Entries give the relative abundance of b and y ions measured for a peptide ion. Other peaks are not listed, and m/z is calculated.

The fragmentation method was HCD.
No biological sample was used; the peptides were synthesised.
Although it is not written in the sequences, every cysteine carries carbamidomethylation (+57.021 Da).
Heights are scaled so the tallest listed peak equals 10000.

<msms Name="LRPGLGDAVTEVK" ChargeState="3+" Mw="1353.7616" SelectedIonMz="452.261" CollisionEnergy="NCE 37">
<mzs>147.113 212.637 238.639 246.181 269.179 270.192 297.690 355.203 375.224 390.722 424.267 476.271 537.351 575.340 594.372 646.377 709.399 761.404 780.436 818.425 879.505 988.531</mzs>
<intensities>3145 62 68 6265 328 3892 465 434 924 170 3972 7480 1660 2549 1664 1437 10000 322 2164 493 101 95</intensities>
<assignment>"y1" "b4^2" "y4^2" "y2" "b5^2" "b2" "b6^2" "b7^2" "y3" "b8^2" "b4" "y4" "b5" "y5" "b6" "y6" "b7" "y7" "b8" "y8" "b9" "y10"</assignment>
</msms>

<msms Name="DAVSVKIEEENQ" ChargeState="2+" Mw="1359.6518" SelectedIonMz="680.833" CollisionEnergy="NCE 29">
<mzs>147.076 187.071 261.119 286.140 357.213 373.172 390.162 472.240 486.256 519.205 550.777 600.335 607.799 648.247 713.419 842.462 889.426 971.504 988.495 1075.527 1100.547 1174.595 1214.590</mzs>
<intensities>10000 9253 5566 4814 151 2034 528 963 204 381 157 630 371 364 2712 2793 2610 3054 1184 4795 2649 538 1825</intensities>
<assignment>"y1" "b2" "y2" "b3" "b7^2" "b4" "y3" "b5" "b9^2" "y4" "b10^2" "b6" "b11^2" "y5" "b7" "b8" "y7" "b9" "y8" "y9" "b10" "y10" "b11"</assignment>
</msms>

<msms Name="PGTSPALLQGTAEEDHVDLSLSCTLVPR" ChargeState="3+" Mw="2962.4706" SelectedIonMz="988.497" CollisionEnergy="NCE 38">
<mzs>155.081 175.119 186.124 256.129 272.172 343.161 371.240 484.324 511.251 585.372 624.335 737.419 745.403 832.435 945.519 1032.551 1145.635 1260.662 1262.639 1359.730 1496.789 1611.816</mzs>
<intensities>5718 4148 1064 7310 7261 3379 1582 1016 2285 883 2345 911 1554 4646 2805 5801 5249 10000 2681 4346 2278 1313</intensities>
<assignment>"b2" "y1" "y3^2" "b3" "y2" "b4" "y3" "y4" "b6" "y5" "b7" "b8" "y6" "y7" "y8" "y9" "y10" "y11" "y23^2" "y12" "y13" "y14"</assignment>
</msms>

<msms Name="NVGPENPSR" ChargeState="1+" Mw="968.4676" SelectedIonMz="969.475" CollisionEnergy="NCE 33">
<mzs>175.119 214.119 271.140 359.204 473.247 497.235 602.289 611.278 699.342 756.363 795.363 855.432</mzs>
<intensities>4675 927 582 5298 10000 1219 392 1748 2223 2209 469 1285</intensities>
<assignment>"y1" "b2" "b3" "y3" "y4" "b5" "y5" "b6" "y6" "y7" "b8" "y8"</assignment>
</msms>

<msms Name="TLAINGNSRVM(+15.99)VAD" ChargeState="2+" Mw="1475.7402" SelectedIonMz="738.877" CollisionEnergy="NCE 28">
<mzs>134.045 205.082 215.139 286.176 304.150 399.260 539.751 587.306 596.293 631.812 636.840 793.387 907.430 964.452 1026.569 1078.495 1173.604 1191.579 1262.616</mzs>
<intensities>649 893 7705 10000 864 1287 702 3110 1013 1046 1521 970 873 4343 1086 8442 827 2600 2695</intensities>
<assignment>"y1" "y2" "b2" "b3" "y3" "b4" "y10^2" "b11^2" "y11^2" "y12^2" "b12^2" "y7" "y8" "y9" "b10" "y10" "b11" "y11" "y12"</assignment>
</msms>

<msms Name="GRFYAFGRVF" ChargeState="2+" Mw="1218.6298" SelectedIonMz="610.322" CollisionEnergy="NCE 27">
<mzs>166.086 214.130 265.155 361.198 478.248 524.262 527.783 581.811 595.299 625.346 696.383 742.367 799.389 859.446 1006.515</mzs>
<intensities>2015 2651 1251 551 10000 942 4954 500 1832 2710 3955 1337 861 3306 6797</intensities>
<assignment>"y1" "b2" "y2" "b3" "b8^2" "b4" "b9^2" "y9^2" "b5" "y5" "y6" "b6" "b7" "y7" "y8"</assignment>
</msms>

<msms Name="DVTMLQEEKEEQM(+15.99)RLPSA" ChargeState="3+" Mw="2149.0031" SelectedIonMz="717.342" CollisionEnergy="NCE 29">
<mzs>215.103 274.140 316.150 474.234 543.325 667.324 690.360 731.846 795.875 818.419 852.417 882.401 917.937 947.461 968.461</mzs>
<intensities>4744 3481 4414 723 742 1309 1285 2251 3083 1199 5566 1009 3696 820 10000</intensities>
<assignment>"b2" "y3" "b3" "y8^2" "y5" "y11^2" "y6" "y12^2" "y13^2" "y7" "y14^2" "b14^2" "y15^2" "y8" "y16^2"</assignment>
</msms>

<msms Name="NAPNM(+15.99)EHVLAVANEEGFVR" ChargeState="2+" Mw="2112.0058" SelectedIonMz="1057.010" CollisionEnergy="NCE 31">
<mzs>175.119 478.277 607.320 810.320 850.405 909.388 921.442 964.470 999.989 1020.511 1022.472 1091.548 1093.510 1192.578 1204.632 1303.700 1440.759</mzs>
<intensities>2218 2463 1852 1665 2009 2212 6782 10000 1412 4749 2090 6631 2300 586 9526 3013 1898</intensities>
<assignment>"y1" "y4" "y5" "b7" "y7" "b8" "y8" "y17^2" "y18^2" "y9" "b9" "y10" "b10" "b11" "y11" "y12" "y13"</assignment>
</msms>